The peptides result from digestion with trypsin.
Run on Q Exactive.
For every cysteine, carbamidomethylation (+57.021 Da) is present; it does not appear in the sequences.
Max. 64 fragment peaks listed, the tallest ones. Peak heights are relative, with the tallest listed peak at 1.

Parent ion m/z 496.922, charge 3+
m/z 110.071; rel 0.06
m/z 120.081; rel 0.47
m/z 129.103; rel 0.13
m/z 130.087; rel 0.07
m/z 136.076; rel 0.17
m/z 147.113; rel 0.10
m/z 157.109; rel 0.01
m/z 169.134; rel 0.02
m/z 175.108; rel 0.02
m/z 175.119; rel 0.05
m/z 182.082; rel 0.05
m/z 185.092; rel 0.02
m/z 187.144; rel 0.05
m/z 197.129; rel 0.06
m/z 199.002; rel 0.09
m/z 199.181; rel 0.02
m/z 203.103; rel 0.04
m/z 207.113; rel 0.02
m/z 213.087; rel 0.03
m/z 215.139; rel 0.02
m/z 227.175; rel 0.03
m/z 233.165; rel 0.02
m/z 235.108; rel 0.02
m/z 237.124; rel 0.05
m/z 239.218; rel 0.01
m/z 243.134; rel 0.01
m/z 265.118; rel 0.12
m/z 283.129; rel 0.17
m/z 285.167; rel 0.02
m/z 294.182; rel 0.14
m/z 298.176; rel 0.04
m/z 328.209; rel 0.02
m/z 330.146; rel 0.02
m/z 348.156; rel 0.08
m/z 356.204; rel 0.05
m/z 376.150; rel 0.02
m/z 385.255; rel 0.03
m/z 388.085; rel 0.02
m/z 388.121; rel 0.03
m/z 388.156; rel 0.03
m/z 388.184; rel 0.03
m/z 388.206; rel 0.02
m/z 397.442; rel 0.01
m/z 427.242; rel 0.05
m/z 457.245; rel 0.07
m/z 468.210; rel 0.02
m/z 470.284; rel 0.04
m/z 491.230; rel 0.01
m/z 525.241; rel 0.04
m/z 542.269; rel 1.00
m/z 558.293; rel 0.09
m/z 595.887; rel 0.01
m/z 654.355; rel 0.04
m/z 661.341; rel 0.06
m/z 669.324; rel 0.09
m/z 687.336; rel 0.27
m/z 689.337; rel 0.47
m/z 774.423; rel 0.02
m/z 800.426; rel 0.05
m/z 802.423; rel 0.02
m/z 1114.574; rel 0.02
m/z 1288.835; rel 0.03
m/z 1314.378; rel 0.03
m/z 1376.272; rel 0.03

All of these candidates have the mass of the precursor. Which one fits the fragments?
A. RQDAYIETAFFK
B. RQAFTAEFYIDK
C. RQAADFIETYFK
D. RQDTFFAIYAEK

Option C: RQAADFIETYFK. Matched b and y ions by option: 3 for A, 3 for B, 12 for C and 2 for D.

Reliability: firm, 99%
Fragment matches: 147.113 [y1], 294.182 [y2], 457.245 [y3], 558.293 [y4], 687.336 [y5], 800.426 [y6], 285.167 [b2], 356.204 [b3], 427.242 [b4], 542.269 [b5], 689.337 [b6], 802.423 [b7], 129.103 [y1-H2O], 130.087 [y1-NH3], 669.324 [y5-H2O], 525.241 [b5-NH3], 328.209 [a3], 661.341 [a6], 774.423 [a7], 215.139 [internal IE-CO], 237.124 [internal TY-CO], 243.134 [internal IE], 265.118 [internal TY], 120.081 [F immonium], 136.076 [Y immonium]